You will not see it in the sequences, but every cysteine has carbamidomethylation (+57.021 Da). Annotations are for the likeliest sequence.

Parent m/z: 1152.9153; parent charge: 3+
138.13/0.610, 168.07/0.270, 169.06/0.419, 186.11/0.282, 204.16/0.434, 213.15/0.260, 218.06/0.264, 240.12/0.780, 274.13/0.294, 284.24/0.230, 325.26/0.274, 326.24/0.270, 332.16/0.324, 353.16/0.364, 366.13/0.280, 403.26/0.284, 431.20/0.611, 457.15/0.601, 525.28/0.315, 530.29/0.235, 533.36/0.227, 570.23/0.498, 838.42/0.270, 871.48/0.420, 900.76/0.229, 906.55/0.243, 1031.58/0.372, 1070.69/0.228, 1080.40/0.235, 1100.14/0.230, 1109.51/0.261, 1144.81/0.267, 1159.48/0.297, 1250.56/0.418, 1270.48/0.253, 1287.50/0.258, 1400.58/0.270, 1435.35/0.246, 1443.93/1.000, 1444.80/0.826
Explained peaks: nothing assigned
Putative peptide: not identified
Precursor neutral mass: 3455.724 Da

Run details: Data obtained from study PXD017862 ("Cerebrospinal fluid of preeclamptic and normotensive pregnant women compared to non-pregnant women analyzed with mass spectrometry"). The analysed material came from Homo sapiens. CSF (1 mL) taken before anesthetic administration, centrifuged within one hour, stored at -80 °C; label-free LC-MS/MS on an Orbitrap Fusion Lumos. Enzyme: trypsin. Instrument: Orbitrap Fusion Lumos; fragmentation: HCD. The fragment scans are low resolution (about ±0.5 m/z).